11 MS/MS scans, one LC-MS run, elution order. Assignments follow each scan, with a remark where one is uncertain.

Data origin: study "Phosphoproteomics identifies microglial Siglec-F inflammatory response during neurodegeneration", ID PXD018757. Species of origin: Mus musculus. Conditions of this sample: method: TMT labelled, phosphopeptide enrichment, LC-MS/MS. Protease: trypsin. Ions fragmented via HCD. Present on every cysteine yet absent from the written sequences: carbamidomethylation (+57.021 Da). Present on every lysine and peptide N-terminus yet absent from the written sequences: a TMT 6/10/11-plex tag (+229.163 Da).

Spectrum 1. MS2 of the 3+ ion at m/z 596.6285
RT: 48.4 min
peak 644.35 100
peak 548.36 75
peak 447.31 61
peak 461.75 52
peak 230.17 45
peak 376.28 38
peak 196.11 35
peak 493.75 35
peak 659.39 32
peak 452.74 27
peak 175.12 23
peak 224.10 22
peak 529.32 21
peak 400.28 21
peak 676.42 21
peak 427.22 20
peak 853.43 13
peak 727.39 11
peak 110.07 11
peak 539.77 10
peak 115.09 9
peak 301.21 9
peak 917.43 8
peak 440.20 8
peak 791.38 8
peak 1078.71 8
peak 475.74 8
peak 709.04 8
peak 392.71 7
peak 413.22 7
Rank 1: AVEDM[Oxidation]GS[Phospho]PQTAK
ID confidence: confident
Precursor mass error: +3.3 ppm | Intensity explained: 60% | Observed mass: 1786.864 Da
Fragment annotation:
- 376.28: y1+
- 447.31: y2+
- 548.36: y3+
- 676.42: y4+
- 301.21: b1+
- 400.28: b2+
- 529.32: b3+
- 644.35: b4+
- 791.38: b5+
- 659.39: y4-NH3+
- 727.39: b5-CH4SO+
- 917.43: b7-H3PO4+
- 230.17: intact tag

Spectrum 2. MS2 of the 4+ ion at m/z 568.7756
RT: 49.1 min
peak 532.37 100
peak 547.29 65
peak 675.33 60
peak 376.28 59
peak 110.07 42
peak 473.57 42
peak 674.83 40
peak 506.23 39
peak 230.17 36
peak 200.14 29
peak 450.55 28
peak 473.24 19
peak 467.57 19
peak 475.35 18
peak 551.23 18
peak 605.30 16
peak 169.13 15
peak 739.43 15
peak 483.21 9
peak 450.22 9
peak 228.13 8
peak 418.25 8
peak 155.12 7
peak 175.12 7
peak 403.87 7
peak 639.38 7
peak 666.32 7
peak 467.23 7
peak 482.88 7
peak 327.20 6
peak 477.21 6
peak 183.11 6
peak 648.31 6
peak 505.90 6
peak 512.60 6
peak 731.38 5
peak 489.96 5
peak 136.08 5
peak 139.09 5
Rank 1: STEPSHS[Phospho]RDAS[Phospho]PVGVK
ID confidence: leaning
Could also be: STEPS[Phospho]HSRDAS[Phospho]PVGVK [doubtful]; STEPS[Phospho]HS[Phospho]RDASPVGVK [doubtful]
Same sequence; the site is what is uncertain.
Observed mass: 2271.073 Da
Fragment annotation (top candidate):
- 376.28: y1+
- 475.35: y2+
- 532.37: y3+
- 418.25: b2+
- 547.29: b3+
- 731.38: b5+
- 110.07: imm(H)
- 230.17: intact tag

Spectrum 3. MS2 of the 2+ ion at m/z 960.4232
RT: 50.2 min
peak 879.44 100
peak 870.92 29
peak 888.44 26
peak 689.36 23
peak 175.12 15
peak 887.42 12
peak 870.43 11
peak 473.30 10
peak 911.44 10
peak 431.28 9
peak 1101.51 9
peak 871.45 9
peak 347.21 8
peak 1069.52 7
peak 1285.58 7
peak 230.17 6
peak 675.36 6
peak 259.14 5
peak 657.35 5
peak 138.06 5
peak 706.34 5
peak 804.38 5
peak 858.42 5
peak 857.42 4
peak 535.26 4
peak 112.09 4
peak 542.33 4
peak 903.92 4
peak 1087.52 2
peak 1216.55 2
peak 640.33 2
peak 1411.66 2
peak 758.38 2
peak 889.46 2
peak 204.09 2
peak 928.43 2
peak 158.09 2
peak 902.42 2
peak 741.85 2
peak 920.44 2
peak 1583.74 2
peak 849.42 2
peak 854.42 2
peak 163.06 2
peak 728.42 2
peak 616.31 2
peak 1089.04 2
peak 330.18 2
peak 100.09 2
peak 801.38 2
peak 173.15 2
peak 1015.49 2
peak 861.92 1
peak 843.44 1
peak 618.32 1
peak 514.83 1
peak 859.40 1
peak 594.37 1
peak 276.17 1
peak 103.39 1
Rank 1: SRS[Phospho]DVDM[Oxidation]DAAAEATR
ID confidence: fairly confident
Could also be: S[Phospho]RSDVDM[Oxidation]DAAAEATR [doubtful]
Same sequence; the site is what is uncertain.
Precursor mass error: +1.2 ppm | Intensity explained: 34% | Observed mass: 1918.832 Da
Fragment annotation (top candidate):
- 175.12: y1+
- 276.17: y2+
- 347.21: y3+
- 618.32: y6+
- 689.36: y7+
- 804.38: y8+
- 473.30: b2+
- 158.09: y1-NH3+
- 259.14: y2-NH3+
- 330.18: y3-NH3+
- 887.42: y9-CH4SO+
- 1101.51: y11-CH4SO+
- 1216.55: y12-CH4SO+
- 542.33: b3-H3PO4+
- 657.35: b4-H3PO4+
- 871.45: b6-H3PO4+
- 911.44: precursor-H3PO4++
- 928.43: precursor-CH4SO++
- 112.09: imm(R-NH3)
- 230.17: intact tag

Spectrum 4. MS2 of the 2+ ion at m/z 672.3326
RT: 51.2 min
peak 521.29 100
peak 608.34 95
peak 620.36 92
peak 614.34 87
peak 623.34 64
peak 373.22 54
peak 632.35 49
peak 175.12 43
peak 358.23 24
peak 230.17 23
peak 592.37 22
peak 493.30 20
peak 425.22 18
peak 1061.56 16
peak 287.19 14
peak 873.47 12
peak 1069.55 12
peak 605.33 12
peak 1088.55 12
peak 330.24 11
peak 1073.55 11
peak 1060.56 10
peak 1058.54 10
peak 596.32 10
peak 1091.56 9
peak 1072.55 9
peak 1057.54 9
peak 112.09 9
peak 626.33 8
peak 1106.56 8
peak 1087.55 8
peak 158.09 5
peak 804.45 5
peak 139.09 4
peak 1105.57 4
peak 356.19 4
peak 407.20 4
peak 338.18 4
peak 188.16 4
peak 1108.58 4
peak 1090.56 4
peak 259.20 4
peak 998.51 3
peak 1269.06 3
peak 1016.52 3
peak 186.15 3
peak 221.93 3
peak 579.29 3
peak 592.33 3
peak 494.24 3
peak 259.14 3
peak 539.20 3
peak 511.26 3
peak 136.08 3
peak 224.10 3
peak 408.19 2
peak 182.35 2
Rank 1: GAYVPSS[Phospho]PTR
ID confidence: confident
Precursor mass error: +1.6 ppm | Intensity explained: 54% | Observed mass: 1342.651 Da
Fragment annotation:
- 175.12: y1+
- 373.22: y3+
- 287.19: b1+
- 358.23: b2+
- 521.29: b3+
- 620.36: b4+
- 804.45: b6+
- 158.09: y1-NH3+
- 259.14: y2-NH3+
- 356.19: y3-NH3+
- 626.33: y6-H3PO4+
- 873.47: b7-H3PO4+
- 259.20: a1+
- 330.24: a2+
- 493.30: a3+
- 592.37: a4+
- 623.34: precursor-H3PO4++
- 112.09: imm(R-NH3)
- 136.08: imm(Y)
- 230.17: intact tag

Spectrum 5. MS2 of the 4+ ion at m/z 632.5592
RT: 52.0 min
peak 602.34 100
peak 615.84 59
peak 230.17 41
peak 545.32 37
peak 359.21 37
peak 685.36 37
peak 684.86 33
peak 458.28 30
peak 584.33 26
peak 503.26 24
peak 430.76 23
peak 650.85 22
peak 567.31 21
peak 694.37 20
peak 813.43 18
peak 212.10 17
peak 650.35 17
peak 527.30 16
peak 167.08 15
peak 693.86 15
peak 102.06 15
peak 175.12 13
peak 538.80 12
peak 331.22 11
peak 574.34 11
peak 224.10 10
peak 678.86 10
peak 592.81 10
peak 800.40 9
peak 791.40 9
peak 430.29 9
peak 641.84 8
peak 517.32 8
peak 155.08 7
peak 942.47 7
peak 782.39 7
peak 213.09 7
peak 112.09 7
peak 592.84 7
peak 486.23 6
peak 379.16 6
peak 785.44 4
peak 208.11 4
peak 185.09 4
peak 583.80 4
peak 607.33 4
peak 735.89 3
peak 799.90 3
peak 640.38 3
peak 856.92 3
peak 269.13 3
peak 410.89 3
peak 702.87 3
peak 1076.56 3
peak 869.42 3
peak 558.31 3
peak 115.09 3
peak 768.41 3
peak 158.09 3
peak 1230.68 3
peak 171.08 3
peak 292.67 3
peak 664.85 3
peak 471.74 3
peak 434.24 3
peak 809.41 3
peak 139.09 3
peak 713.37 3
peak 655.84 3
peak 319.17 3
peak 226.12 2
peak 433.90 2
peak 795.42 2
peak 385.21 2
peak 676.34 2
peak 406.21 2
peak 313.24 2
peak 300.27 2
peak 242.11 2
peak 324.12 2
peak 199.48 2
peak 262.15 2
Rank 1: EVSGPNETSS[Phospho]PGSEKPSGSR
ID confidence: fairly confident
Precursor mass error: +2.8 ppm | Intensity explained: 75% | Observed mass: 2526.208 Da
Fragment annotation:
- 175.12: y1+
- 262.15: y2+
- 319.17: y3+
- 406.21: y4+
- 503.26: y5+
- 430.76: y6++
- 538.80: y8++
- 567.31: y9++
- 1230.68: y10+
- 615.84: y10++
- 410.89: y10+++
- 359.21: b1+
- 458.28: b2+
- 545.32: b3+
- 602.34: b4+
- 813.43: b6+
- 942.47: b7+
- 158.09: y1-NH3+
- 486.23: y5-NH3+
- 558.31: y9-H2O++
- 650.35: y11-H3PO4++
- 693.86: y12-H3PO4++
- 527.30: b3-H2O+
- 584.33: b4-H2O+
- 795.42: b6-H2O+
- 331.22: a1+
- 430.29: a2+
- 517.32: a3+
- 574.34: a4+
- 785.44: a6+
- 155.08: internal GP
- 167.08: internal PS-H2O
- 185.09: internal PS
- 212.10: internal PN
- 224.10: internal SGP-H2O
- 242.11: internal SGP
- 269.13: internal GPN
- 102.06: imm(E)
- 112.09: imm(R-NH3)
- 230.17: intact tag
- 650.85: y11-H3PO4++ M+1
- 694.37: y12-H3PO4++ M+1

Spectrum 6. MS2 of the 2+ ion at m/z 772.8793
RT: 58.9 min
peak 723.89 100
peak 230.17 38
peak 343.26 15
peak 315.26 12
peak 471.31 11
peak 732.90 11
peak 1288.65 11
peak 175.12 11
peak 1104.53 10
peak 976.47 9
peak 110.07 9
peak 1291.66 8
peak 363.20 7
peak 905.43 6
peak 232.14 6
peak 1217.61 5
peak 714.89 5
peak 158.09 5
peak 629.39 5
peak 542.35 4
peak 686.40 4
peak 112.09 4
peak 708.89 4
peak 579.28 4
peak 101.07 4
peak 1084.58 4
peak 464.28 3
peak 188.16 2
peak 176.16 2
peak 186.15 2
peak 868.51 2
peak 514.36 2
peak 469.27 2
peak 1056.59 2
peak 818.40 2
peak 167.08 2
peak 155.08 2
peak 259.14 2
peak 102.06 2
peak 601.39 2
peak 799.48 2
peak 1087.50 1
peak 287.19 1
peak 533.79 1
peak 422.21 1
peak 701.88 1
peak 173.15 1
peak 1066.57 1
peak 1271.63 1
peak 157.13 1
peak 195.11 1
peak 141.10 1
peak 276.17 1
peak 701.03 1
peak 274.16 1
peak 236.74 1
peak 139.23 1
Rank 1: LQASGLS[Phospho]SESTR
ID confidence: fairly confident
Precursor mass error: -0.4 ppm | Intensity explained: 74% | Observed mass: 1543.744 Da
Fragment annotation:
- 175.12: y1+
- 276.17: y2+
- 363.20: y3+
- 579.28: y5+
- 343.26: b1+
- 471.31: b2+
- 542.35: b3+
- 629.39: b4+
- 686.40: b5+
- 799.48: b6+
- 158.09: y1-NH3+
- 259.14: y2-NH3+
- 818.40: y8-H3PO4+
- 905.43: y9-H3PO4+
- 976.47: y10-H3PO4+
- 1104.53: y11-H3PO4+
- 868.51: b7-H3PO4+
- 1084.58: b9-H3PO4+
- 315.26: a1+
- 514.36: a3+
- 601.39: a4+
- 723.89: precursor-H3PO4++
- 101.07: imm(Q)
- 102.06: imm(E)
- 112.09: imm(R-NH3)
- 230.17: intact tag

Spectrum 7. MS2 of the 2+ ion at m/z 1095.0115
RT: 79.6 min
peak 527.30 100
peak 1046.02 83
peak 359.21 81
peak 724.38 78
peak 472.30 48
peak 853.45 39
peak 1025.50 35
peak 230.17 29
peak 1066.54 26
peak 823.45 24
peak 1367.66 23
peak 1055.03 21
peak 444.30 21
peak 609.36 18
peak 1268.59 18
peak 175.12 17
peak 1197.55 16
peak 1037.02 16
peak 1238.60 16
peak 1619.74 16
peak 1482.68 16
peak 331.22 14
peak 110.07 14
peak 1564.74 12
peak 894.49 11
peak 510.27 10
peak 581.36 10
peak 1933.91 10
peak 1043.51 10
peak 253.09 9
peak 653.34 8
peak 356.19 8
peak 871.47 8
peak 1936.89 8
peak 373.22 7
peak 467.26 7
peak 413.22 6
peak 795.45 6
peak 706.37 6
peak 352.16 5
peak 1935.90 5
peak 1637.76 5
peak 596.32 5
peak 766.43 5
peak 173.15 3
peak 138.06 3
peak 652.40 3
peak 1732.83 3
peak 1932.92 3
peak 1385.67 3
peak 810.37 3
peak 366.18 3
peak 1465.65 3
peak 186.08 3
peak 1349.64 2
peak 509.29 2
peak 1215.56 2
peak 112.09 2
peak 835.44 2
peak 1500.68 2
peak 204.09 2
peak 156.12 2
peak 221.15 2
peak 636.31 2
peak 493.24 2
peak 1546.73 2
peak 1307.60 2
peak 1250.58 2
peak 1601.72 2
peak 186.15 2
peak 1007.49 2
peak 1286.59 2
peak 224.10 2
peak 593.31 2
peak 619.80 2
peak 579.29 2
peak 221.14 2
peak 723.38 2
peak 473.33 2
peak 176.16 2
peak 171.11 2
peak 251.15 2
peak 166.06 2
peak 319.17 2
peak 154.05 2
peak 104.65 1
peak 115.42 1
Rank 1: EIHDVAGDGDSLGS[Phospho]PGPTR
ID confidence: confident
Precursor mass error: +3.8 ppm | Intensity explained: 84% | Observed mass: 2188.008 Da
Fragment annotation:
- 175.12: y1+
- 373.22: y3+
- 527.30: y5+
- 1465.65: y15+
- 359.21: b1+
- 472.30: b2+
- 609.36: b3+
- 724.38: b4+
- 823.45: b5+
- 894.49: b6+
- 1066.54: b8+
- 1238.60: b10+
- 619.80: b10++
- 356.19: y3-NH3+
- 413.22: y4-NH3+
- 509.29: y5-H2O+
- 510.27: y5-NH3+
- 596.32: y6-H3PO4+
- 653.34: y7-H3PO4+
- 766.43: y8-H3PO4+
- 853.45: y9-H3PO4+
- 1025.50: y11-H3PO4+
- 1197.55: y13-H3PO4+
- 1268.59: y14-H3PO4+
- 1367.66: y15-H3PO4+
- 1482.68: y16-H3PO4+
- 1619.74: y17-H3PO4+
- 810.37: y17-H3PO4++
- 1732.83: y18-H3PO4+
- 706.37: b4-H2O+
- 1307.60: b11-H2O+
- 1564.74: b14-H3PO4+
- 331.22: a1+
- 444.30: a2+
- 581.36: a3+
- 795.45: a5+
- 1046.02: precursor-H3PO4++
- 171.11: internal VA
- 251.15: internal IH
- 253.09: internal HD
- 352.16: internal HDV
- 366.18: internal IHD
- 110.07: imm(H)
- 112.09: imm(R-NH3)
- 230.17: intact tag

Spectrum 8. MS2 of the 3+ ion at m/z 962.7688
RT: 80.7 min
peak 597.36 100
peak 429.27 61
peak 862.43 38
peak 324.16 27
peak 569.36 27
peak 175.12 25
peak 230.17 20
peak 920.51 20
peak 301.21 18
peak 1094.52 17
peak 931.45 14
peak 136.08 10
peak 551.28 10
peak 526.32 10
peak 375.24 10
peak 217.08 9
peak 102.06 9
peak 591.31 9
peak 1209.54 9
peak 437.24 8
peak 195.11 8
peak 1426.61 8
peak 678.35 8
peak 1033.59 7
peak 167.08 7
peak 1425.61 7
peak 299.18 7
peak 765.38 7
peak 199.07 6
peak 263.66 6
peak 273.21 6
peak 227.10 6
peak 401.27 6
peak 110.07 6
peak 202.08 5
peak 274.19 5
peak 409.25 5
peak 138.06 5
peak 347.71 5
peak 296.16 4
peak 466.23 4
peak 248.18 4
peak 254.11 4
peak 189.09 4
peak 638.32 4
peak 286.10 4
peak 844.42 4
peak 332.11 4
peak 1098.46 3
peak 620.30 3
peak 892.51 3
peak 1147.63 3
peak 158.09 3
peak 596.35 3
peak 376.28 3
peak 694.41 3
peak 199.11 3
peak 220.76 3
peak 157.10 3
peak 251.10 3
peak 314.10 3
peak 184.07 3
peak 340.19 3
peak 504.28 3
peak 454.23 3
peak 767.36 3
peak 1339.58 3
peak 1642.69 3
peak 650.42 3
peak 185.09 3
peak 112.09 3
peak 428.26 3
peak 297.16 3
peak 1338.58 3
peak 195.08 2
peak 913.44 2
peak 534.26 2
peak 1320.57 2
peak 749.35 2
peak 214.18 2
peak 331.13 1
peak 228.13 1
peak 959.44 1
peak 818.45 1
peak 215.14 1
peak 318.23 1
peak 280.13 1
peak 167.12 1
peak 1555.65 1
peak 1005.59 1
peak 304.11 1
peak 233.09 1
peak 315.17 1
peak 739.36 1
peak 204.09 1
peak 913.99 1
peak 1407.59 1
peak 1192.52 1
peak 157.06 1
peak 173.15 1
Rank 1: AQPAPPELNSESEDYS[Phospho]PSSSETVR
ID confidence: confident
Precursor mass error: +1.3 ppm | Intensity explained: 86% | Observed mass: 2885.285 Da
Fragment annotation:
- 175.12: y1+
- 274.19: y2+
- 375.24: y3+
- 504.28: y4+
- 591.31: y5+
- 296.16: y5++
- 678.35: y6+
- 765.38: y7+
- 862.43: y8+
- 301.21: b1+
- 429.27: b2+
- 526.32: b3+
- 597.36: b4+
- 694.41: b5+
- 920.51: b7+
- 1033.59: b8+
- 1147.63: b9+
- 158.09: y1-NH3+
- 844.42: y8-H2O+
- 931.45: y9-H3PO4+
- 466.23: y9-H3PO4++
- 1094.52: y10-H3PO4+
- 1209.54: y11-H3PO4+
- 1338.58: y12-H3PO4+
- 1425.61: y13-H3PO4+
- 273.21: a1+
- 401.27: a2+
- 569.36: a4+
- 892.51: a7+
- 1005.59: a8+
- 157.10: internal PS-CO
- 167.08: internal PS-H2O
- 167.12: internal PP-CO
- 184.07: internal NS-H2O
- 185.09: internal PS
- 189.09: internal SE-CO
- 195.11: internal PP
- 199.07: internal SE-H2O
- 199.11: internal PE-CO
- 202.08: internal NS
- 217.08: internal SE
- 227.10: internal PE
- 228.13: internal LN
- 286.10: internal SES-H2O
- 297.16: internal QPA
- 304.11: internal SES
- 314.10: internal SED-H2O
- 315.17: internal LNS
- 324.16: internal PPE
- 331.13: internal NSE
- 332.11: internal SED
- 340.19: internal PEL
- 437.24: internal PPEL
- 454.23: internal PELN
- 551.28: internal PPELN
- 638.32: internal PPELNS
- 102.06: imm(E)
- 112.09: imm(R-NH3)
- 136.08: imm(Y)
- 230.17: intact tag
- 1339.58: y12-H3PO4+ M+1
- 1426.61: y13-H3PO4+ M+1

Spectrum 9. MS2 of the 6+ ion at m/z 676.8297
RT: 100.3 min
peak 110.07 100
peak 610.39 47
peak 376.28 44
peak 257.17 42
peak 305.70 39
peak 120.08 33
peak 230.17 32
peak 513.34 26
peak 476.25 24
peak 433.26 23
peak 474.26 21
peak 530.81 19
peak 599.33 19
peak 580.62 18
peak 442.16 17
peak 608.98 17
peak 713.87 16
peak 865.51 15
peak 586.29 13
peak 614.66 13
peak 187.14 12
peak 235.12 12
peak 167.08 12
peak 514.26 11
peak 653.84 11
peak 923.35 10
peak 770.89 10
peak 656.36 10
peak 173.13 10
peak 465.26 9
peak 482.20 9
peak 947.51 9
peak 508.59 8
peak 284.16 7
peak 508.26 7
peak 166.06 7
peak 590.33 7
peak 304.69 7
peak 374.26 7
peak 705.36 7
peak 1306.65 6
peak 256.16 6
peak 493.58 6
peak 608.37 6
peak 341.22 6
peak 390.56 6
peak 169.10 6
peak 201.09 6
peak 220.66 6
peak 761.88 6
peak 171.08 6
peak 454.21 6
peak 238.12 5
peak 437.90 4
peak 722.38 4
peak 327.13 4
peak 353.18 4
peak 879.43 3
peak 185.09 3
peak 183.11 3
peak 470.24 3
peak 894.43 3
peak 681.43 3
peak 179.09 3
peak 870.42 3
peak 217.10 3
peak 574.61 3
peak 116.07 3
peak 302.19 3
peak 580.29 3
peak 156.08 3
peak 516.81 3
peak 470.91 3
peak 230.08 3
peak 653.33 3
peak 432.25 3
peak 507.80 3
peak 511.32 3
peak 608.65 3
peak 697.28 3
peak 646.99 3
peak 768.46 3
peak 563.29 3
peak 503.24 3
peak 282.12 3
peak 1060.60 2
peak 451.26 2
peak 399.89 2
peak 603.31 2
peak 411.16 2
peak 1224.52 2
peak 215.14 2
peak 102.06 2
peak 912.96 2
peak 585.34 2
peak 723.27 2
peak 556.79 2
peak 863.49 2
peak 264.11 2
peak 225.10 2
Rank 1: FRTPSELHNDNFS[Phospho]LSTIAEGSHPNDDPSAPHK
ID confidence: doubtful
Could also be: FRTPSELHNDNFSLS[Phospho]TIAEGSHPNDDPSAPHK [doubtful]; FRTPSELHNDNFSLST[Phospho]IAEGSHPNDDPSAPHK [doubtful]; FRTPSELHNDNFSLSTIAEGS[Phospho]HPNDDPSAPHK [doubtful]
Same sequence; the site is what is uncertain.
Observed mass: 4054.935 Da
Fragment annotation (top candidate):
- 376.28: y1+
- 513.34: y2+
- 257.17: y2++
- 610.39: y3+
- 305.70: y3++
- 681.43: y4+
- 341.22: y4++
- 768.46: y5+
- 865.51: y6+
- 433.26: y6++
- 1306.65: y10+
- 653.84: y10++
- 894.43: y15++
- 947.51: b6+
- 474.26: b6++
- 1060.60: b7+
- 530.81: b7++
- 599.33: b8++
- 399.89: b8+++
- 656.36: b9++
- 437.90: b9+++
- 713.87: b10++
- 476.25: b10+++
- 770.89: b11++
- 514.26: b11+++
- 563.29: b12+++
- 465.26: b6-H2O++
- 590.33: b8-H2O++
- 705.36: b10-NH3++
- 761.88: b11-H2O++
- 167.08: internal PS-H2O
- 169.10: internal AP
- 185.09: internal PS
- 187.14: internal TI-CO
- 201.09: internal AE
- 215.14: internal TI
- 225.10: internal SH
- 230.08: internal ND
- 235.12: internal HP
- 264.11: internal GSH-H2O
- 282.12: internal GSH
- 327.13: internal PND
- 353.18: internal PSAP
- 411.16: internal EGSH
- 442.16: internal PNDD
- 102.06: imm(E)
- 110.07: imm(H)
- 120.08: imm(F)
- 230.17: intact tag

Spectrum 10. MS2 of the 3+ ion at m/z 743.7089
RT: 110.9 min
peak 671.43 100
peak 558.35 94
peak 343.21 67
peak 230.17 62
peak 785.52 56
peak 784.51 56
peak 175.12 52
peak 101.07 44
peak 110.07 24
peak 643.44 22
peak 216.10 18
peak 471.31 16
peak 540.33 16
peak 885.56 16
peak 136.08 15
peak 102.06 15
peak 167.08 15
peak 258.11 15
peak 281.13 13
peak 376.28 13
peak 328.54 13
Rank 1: LQSLLTSQENSSTTS[Phospho]PAR
ID confidence: tentative
Could also be: LQSLLTSQENSS[Phospho]TTSPAR [doubtful]; LQSLLTSQENS[Phospho]STTSPAR [doubtful]; LQSLLTSQENSST[Phospho]TSPAR [doubtful]
Same sequence; the site is what is uncertain.
Observed mass: 2228.105 Da
Fragment annotation (top candidate):
- 175.12: y1+
- 343.21: y3+
- 471.31: b2+
- 558.35: b3+
- 671.43: b4+
- 784.51: b5+
- 885.56: b6+
- 540.33: b3-H2O+
- 643.44: a4+
- 216.10: internal QS
- 258.11: internal QE
- 101.07: imm(Q)
- 102.06: imm(E)
- 230.17: intact tag
- 785.52: b5+ M+1

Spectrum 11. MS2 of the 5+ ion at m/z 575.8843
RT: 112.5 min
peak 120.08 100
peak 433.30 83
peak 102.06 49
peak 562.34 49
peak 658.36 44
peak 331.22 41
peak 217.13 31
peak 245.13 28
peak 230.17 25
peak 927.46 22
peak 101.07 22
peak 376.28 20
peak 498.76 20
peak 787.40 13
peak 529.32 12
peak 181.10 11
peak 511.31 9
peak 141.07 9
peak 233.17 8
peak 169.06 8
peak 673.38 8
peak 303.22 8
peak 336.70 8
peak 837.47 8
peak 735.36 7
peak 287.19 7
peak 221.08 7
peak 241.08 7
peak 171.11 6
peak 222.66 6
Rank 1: TPTEEGT[Phospho]PTSEQNPFLFQEGK
ID confidence: leaning
Observed mass: 2874.385 Da
Fragment annotation:
- 376.28: y1+
- 433.30: y2+
- 562.34: y3+
- 837.47: y5+
- 331.22: b1+
- 529.32: b3+
- 658.36: b4+
- 787.40: b5+
- 673.38: y4-NH3+
- 336.70: y4-H2O++
- 511.31: b3-H2O+
- 927.46: b7-H3PO4+
- 303.22: a1+
- 217.13: internal PF-CO
- 245.13: internal PF
- 101.07: imm(Q)
- 102.06: imm(E)
- 120.08: imm(F)
- 230.17: intact tag